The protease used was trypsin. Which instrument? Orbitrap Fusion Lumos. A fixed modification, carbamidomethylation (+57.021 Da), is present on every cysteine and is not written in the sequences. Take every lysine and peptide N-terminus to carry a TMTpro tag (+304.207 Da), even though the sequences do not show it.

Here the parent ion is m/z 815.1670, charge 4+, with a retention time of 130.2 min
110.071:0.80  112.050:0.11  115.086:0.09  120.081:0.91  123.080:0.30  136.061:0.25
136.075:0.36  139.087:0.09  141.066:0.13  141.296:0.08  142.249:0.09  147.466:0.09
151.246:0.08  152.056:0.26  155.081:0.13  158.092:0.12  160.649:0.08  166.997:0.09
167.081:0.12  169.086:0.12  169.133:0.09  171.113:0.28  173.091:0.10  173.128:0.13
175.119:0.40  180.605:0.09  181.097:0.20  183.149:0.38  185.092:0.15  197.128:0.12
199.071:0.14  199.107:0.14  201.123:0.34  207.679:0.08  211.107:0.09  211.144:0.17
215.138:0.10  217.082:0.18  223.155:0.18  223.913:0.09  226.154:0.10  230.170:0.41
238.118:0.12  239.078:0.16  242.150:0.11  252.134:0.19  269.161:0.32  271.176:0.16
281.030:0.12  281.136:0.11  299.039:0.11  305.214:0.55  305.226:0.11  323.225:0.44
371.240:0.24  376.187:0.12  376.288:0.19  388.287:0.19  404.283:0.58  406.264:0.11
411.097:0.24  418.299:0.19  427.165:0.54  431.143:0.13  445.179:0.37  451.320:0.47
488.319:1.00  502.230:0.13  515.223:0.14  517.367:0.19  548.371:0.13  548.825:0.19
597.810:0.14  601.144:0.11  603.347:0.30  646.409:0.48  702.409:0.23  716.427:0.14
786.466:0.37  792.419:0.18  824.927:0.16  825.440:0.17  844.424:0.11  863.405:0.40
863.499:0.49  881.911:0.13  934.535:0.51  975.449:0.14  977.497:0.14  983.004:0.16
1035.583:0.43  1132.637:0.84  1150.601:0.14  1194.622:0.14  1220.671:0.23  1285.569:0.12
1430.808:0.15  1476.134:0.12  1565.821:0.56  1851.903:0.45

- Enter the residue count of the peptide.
  Residues: 27.

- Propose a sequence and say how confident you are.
  VLEAS(ph)PGRPSSM(ox)DTPLSPTAFIDSILR - 99%

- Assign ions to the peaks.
  120.081 = Imm-F | 158.092 = y1-NH3 | 175.119 = y1 | 271.176 = y2-NH3 | 305.214 = cleaved tag | 376.187 = int(FID) | 376.288 = a1 | 404.283 = b1 | 488.319 = y4 | 517.367 = b2 | 548.825 = b8-H3PO4++ | 597.810 = b8++ | 603.347 = y5 | 646.409 = b3 | 716.427 = y6 | 786.466 = b5-H3PO4 | 863.499 = y7 | 934.535 = y8 | 1035.583 = y9 | 1132.637 = y10 | 1194.622 = b8